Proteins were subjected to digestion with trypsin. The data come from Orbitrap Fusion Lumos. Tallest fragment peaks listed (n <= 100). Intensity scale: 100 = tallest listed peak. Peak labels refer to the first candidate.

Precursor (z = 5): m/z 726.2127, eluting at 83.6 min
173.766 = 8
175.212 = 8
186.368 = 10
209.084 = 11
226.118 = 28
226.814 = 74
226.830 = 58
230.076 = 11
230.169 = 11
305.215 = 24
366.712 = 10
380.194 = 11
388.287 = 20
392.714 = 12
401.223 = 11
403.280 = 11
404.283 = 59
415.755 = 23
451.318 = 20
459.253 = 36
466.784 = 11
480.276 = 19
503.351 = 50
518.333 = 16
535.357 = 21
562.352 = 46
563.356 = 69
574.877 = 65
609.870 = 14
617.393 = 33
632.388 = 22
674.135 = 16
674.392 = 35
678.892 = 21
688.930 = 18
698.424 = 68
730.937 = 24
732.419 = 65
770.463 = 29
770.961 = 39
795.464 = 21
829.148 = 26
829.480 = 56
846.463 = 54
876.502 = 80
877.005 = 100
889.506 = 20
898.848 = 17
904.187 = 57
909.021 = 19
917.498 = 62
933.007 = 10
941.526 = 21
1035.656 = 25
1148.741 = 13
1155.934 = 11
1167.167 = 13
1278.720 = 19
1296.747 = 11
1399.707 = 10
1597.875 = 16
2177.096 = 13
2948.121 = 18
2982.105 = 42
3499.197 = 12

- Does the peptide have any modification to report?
  Yes, report a TMTpro tag on the N-terminus, a TMTpro tag on K11 and a TMTpro tag on K24.

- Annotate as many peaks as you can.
  305.215 [cleaved tag] | 404.283 [b1] | 451.318 [y1] | 503.351 [b2] | 518.333 [y6 2+] | 574.877 [y7 2+] | 617.393 [b3] | 632.388 [y8 2+] | 688.930 [y9 2+] | 732.419 [b4] | 770.463 [y10 2+] | 770.961 [y10 2+ 13C] | 795.464 [y15 3+] | 829.148 [y16 3+] | 829.480 [y16 3+ 13C] | 846.463 [b5] | 876.502 [y12 2+] | 877.005 [y12 2+ 13C] | 889.506 [a6] | 904.187 [y18 3+] | 917.498 [b6] | 1035.656 [y6] | 1148.741 [y7]

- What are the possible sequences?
  [+304.2071]-VVNDNAPQTAK[+304.2071]EPDYLDIPAFLRK[+304.2071]
Assignment confidence: confident

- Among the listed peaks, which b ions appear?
  b1, b2, b3, b4, b5 and b6.

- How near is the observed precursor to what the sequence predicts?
  theoretical_mz=726.2131; error=-0.5 ppm.

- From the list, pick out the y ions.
  y1, y6, y7, y8, y9, y10, y12, y15, y16 and y18.